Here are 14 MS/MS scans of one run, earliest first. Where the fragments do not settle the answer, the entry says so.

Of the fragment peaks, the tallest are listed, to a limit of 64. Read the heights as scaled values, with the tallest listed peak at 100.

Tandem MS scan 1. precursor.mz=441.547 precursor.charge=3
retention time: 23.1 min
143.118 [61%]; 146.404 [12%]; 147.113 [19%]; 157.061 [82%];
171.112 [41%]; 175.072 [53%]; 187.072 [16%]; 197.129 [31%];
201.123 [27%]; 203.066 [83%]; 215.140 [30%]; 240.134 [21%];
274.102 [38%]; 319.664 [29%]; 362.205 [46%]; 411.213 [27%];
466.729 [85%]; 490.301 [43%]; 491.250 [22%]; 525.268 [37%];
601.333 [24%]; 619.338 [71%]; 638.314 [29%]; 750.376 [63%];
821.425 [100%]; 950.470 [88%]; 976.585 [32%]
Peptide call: SDAVEAMESQKK (prob. 0.99)
Modified residues: none
Bonds covered: 8 of 11
Order taken from the database: S1-D2, S9-K11
Identified fragments: 821.425 (y7); 950.470 (y8); 466.729 (y8-H2O^2); 203.066 (b2); 619.338 (y5); 750.376 (y6); 143.118 (internal-AV-CO); 175.072 (a2); 490.301 (y4); 171.112 (internal-AV); 274.102 (b3); 525.268 (y9^2); 411.213 (y7^2); 601.333 (y5-H2O); 147.113 (y1); 187.072 (internal-DA)

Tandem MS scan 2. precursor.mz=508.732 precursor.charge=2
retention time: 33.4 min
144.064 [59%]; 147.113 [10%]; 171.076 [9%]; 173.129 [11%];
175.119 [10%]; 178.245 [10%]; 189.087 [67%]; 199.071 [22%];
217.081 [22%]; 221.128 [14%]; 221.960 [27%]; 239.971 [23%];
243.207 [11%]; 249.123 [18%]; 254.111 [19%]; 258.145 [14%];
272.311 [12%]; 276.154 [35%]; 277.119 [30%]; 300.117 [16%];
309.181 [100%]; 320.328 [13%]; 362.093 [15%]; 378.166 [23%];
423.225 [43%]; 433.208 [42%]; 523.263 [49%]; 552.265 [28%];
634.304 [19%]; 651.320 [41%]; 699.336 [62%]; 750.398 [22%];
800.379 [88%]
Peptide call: DTTFEFEK (prob. 0.99)
Modified residues: none
Bonds covered: 6 of 7
Order taken from the database: D1-T2
Identified fragments: 800.379 (y6); 189.087 (a2); 699.336 (y5); 423.225 (y3); 276.154 (y2); 277.119 (internal-FE); 552.265 (y4); 378.166 (internal-TFE); 199.071 (b2-H2O); 217.081 (b2); 249.123 (internal-TF); 300.117 (b3-H2O); 221.128 (internal-TF-CO); 258.145 (y2-H2O); 147.113 (y1)

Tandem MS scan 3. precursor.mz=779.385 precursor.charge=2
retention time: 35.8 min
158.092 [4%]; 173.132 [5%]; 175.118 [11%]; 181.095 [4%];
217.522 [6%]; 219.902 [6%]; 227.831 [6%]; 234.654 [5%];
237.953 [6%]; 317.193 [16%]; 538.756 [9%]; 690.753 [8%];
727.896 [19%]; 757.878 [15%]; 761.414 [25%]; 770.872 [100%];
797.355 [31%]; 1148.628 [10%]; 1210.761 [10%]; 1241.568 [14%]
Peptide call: RTYFNDLTTEAAR (prob. 0.90)
Modified residues: none
Bonds covered: 3 of 12
Order taken from the database: R1-D6, L7-E10
Identified fragments: 770.872 (p-NH3^2); 797.355 (b6); 761.414 (y7); 317.193 (y3); 1241.568 (b10); 175.118 (y1); 158.092 (y1-NH3)

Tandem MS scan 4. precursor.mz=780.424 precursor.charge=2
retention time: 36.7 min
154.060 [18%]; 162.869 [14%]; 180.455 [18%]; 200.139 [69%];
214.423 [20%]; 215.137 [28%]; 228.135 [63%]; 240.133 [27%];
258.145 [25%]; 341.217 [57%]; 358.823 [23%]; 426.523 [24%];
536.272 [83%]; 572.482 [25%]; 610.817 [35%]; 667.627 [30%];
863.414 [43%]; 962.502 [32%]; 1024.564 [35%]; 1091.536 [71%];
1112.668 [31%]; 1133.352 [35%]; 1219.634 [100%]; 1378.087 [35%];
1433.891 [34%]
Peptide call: NLIKEVAGQAPYEK (prob. 0.90)
Modified residues: none
Bonds covered: 6 of 13
Order taken from the database: N1-L2, A7-A10, P11-K14
Identified fragments: 1219.634 (y11); 536.272 (y4); 1091.536 (y10); 200.139 (a2); 228.135 (b2); 341.217 (b3); 863.414 (y8); 1024.564 (b10); 962.502 (y9); 258.145 (y2-H2O)

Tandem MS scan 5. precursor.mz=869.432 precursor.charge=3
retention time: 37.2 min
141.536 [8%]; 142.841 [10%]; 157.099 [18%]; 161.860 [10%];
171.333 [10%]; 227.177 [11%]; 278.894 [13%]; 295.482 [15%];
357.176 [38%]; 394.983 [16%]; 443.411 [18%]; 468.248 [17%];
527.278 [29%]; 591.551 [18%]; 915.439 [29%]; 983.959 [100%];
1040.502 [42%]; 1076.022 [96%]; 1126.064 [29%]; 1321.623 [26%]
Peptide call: GVEAVAIHGGKDQEDREYAISSFK (prob. 0.90)
Modified residues: none
Bonds covered: 7 of 23
Order taken from the database: G1-V2, E3-A4, G9-I20, S21-K24
Identified fragments: 983.959 (y17^2); 1076.022 (y19^2); 1040.502 (y18^2); 357.176 (b4); 915.439 (y16^2); 527.278 (b6); 157.099 (b2); 468.248 (y4)

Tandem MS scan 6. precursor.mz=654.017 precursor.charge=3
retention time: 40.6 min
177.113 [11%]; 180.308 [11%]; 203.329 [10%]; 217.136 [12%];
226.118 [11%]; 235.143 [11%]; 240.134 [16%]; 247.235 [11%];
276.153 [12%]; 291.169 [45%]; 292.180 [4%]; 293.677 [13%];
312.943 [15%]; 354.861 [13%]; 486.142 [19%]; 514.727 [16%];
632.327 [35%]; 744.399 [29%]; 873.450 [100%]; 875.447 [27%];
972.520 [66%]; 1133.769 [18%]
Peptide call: YLRVPDEVIDKVQEEK (prob. 0.90)
Modified residues: none
Bonds covered: 7 of 15
Protein: Sm-like protein LSM4 (LSM4, F4K4E3)
Species: Arabidopsis thaliana
Order taken from the database: Y1-R3, V4-D6, D10-K11, V12-E14, E15-K16
Identified fragments: 873.450 (b7); 972.520 (b8); 632.327 (y5); 744.399 (b6); 875.447 (y7); 276.153 (y2); 217.136 (b3^2)

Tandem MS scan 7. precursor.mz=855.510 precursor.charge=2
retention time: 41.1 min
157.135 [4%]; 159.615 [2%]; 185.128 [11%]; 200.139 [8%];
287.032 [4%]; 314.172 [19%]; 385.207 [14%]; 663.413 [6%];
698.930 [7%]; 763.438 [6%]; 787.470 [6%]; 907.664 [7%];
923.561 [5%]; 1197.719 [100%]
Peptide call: LAEAKPSLLVQATQLK (prob. 0.90)
Modified residues: none
Bonds covered: 5 of 15
Protein: DEAD-box ATP-dependent RNA helicase 35 (RH35, Q9LU46)
Species: Arabidopsis thaliana
Order taken from the database: L1-A2, P6-L9, V10-K16
Identified fragments: 1197.719 (y11); 314.172 (b3); 385.207 (b4); 185.128 (b2); 200.139 (internal-AK); 698.930 (y13^2); 787.470 (y7); 663.413 (y12^2); 923.561 (b9); 157.135 (a2)

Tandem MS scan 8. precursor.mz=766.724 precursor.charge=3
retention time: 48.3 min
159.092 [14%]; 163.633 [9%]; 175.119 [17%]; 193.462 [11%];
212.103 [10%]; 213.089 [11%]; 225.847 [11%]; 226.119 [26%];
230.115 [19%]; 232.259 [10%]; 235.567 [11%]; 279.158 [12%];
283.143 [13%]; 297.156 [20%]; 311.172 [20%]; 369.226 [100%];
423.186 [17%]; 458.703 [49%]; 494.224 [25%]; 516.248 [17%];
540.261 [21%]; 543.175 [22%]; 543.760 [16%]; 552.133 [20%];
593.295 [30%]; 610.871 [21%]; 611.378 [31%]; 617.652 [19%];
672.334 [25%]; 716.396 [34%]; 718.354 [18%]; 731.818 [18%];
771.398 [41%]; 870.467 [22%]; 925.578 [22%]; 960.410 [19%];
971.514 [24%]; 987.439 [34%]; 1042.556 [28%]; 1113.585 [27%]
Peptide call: TQAESDAAAAAVVAATVVSTDPPR (prob. 0.90)
Modified residues: none
Bonds covered: 10 of 23
Order taken from the database: T1-Q2, A3-A11, S19-D21
Identified fragments: 369.226 (y3); 771.398 (y7); 987.439 (b11); 1042.556 (y10); 1113.585 (y11); 672.334 (y6); 971.514 (y9); 870.467 (y8); 230.115 (b2); 175.119 (y1); 283.143 (b3-H2O); 213.089 (b2-NH3); 212.103 (b2-H2O)

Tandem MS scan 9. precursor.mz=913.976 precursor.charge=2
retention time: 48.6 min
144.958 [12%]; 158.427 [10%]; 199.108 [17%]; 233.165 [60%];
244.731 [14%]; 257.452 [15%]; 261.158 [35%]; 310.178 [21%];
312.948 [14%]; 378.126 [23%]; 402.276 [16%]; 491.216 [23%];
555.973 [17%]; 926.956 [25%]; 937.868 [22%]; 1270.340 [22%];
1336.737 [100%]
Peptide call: LFDDPTTVETIVSVYK (prob. 0.60); else other (prob. 0.40)
Identified fragments: 1336.737 (y12); 233.165 (a2); 261.158 (b2); 378.126 (internal-FDD); 491.216 (b4); 310.178 (y2); 199.108 (internal-PT)

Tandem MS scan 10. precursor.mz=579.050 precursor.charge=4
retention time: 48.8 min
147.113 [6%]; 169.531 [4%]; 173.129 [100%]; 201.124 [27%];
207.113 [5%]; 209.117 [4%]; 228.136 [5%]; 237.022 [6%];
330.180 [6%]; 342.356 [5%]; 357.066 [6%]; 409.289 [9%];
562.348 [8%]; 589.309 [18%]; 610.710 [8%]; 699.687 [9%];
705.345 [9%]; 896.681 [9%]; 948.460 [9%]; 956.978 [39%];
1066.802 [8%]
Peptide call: SLTVSFDEKDLKDFVTGFHK (prob. 0.60); else other (prob. 0.40)
Identified fragments: 173.129 (a2); 956.978 (y16^2); 201.124 (b2); 589.309 (y5); 948.460 (y16-NH3^2); 147.113 (y1)

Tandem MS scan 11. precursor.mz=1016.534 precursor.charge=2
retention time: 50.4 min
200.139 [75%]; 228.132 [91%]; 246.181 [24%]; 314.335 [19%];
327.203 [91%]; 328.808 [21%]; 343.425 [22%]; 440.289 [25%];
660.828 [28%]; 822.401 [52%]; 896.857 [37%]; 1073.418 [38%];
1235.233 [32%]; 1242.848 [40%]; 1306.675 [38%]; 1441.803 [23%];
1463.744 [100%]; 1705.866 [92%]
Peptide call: NIVLEGTLEQISEASAMVK (prob. 0.90)
Modified residues: none
Bonds covered: 6 of 18
Order taken from the database: N1-I2, G6-I11, S12-M17, V18-K19
Identified fragments: 1463.744 (y14); 1705.866 (y16); 327.203 (b3); 228.132 (b2); 200.139 (a2); 822.401 (y8); 440.289 (b4); 246.181 (y2)

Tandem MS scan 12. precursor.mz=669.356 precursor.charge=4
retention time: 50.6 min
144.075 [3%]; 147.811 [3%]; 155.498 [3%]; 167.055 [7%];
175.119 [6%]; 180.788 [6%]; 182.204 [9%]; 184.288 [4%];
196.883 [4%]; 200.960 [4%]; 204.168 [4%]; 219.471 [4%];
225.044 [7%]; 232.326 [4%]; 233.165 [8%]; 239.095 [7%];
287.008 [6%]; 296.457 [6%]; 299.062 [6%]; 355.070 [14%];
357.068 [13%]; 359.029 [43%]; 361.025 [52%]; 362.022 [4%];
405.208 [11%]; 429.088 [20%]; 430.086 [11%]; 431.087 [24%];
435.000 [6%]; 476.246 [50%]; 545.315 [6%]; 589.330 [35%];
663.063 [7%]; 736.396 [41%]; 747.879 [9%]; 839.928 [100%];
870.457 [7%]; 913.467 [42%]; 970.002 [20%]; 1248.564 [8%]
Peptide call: IATLELFRPHGEAQDFLFIATER (prob. 0.90)
Modified residues: none
Bonds covered: 7 of 22
Order taken from the database: I1-D15, T21-E22
Identified fragments: 839.928 (b15^2); 476.246 (y4); 913.467 (b16^2); 736.396 (y6); 589.330 (y5); 970.002 (b17^2); 405.208 (y3); 175.119 (y1)

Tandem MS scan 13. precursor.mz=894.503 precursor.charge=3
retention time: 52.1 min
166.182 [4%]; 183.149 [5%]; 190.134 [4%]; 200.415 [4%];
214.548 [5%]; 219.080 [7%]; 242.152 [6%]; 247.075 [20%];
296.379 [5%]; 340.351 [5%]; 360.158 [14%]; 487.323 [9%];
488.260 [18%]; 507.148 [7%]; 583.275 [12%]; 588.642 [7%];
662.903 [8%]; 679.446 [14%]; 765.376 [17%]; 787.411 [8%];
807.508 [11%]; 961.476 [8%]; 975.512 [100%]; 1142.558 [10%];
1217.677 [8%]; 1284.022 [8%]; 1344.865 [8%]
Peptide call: DMIVTNLGAKPLVLQIPIGAEDVFK (prob. 0.60); else other (prob. 0.40)
Identified fragments: 975.512 (y9); 247.075 (b2); 488.260 (y9^2); 765.376 (y7); 360.158 (b3); 583.275 (internal-PIGAED); 219.080 (a2)

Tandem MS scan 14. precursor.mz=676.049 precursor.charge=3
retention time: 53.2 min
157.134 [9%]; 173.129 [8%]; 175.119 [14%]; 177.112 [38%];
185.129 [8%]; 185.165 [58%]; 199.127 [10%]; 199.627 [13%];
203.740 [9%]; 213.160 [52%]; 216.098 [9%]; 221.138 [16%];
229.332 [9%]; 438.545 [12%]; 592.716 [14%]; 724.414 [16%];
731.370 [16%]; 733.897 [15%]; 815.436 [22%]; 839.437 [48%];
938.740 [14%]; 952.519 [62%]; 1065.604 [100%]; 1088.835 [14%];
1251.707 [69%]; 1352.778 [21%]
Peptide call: VLIAYNTSVIIDEVLAHR (prob. 0.99)
Modified residues: none
Bonds covered: 9 of 17
Order taken from the database: V1-L2, I3-A4, N6-T7, S8-V9, E13-H17
Identified fragments: 1065.604 (y9); 1251.707 (y11); 952.519 (y8); 185.165 (a2); 213.160 (b2); 839.437 (y7); 815.436 (y14^2); 724.414 (y6); 733.897 (y13^2); 175.119 (y1); 157.134 (internal-IA-CO); 216.098 (internal-NT); 185.129 (internal-IA)

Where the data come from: Taxonomy: Arabidopsis thaliana. Protease used: trypsin.